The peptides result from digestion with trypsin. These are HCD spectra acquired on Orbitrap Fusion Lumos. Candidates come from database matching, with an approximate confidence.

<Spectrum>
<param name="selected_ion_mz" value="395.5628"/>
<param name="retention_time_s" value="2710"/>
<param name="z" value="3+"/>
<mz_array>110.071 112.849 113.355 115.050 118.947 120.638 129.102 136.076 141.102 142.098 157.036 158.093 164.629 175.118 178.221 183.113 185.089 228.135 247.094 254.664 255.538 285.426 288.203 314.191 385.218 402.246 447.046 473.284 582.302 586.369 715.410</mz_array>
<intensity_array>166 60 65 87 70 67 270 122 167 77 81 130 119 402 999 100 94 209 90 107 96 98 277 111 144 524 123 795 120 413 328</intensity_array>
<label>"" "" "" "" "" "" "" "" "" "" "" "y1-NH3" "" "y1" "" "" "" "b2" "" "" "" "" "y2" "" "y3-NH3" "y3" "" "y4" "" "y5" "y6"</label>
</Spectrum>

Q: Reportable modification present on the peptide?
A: Yes, as follows: a diglycine remnant of ubiquitin on K3.

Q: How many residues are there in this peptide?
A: Its length is 9 residues.

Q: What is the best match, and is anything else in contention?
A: INK[GG]ELANIR
How sure: secure
Close rivals: none found

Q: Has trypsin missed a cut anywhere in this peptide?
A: No site was missed.